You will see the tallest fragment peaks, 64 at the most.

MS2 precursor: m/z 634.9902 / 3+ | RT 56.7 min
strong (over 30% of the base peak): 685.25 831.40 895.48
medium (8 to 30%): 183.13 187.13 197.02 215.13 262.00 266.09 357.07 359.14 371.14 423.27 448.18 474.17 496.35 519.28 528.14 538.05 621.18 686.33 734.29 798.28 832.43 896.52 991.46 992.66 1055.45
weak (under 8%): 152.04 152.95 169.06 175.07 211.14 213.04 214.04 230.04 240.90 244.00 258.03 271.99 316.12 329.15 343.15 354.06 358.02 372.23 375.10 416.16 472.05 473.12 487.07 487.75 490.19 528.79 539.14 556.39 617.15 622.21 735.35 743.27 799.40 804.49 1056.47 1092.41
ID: ITGEQALFDGQPDLKDR, 30%
Annotation: {"y1": 175.07, "y4++": 266.09, "y16++": 895.48, "b2": 215.13, "b2-H2O": 197.02, "b14-H2O++": 734.29, "a2": 187.13, "a7": 685.25}

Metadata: Taxonomy: Arabidopsis thaliana. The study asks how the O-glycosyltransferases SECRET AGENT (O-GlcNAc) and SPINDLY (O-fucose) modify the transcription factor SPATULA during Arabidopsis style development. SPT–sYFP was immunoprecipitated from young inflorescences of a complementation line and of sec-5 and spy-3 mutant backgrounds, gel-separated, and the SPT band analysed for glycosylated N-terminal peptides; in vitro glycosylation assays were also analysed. Sample details: material: inflorescence. Digestion was done with trypsin. These are HCD spectra acquired on Orbitrap Fusion. Expect fragment mass errors of up to 0.5 m/z.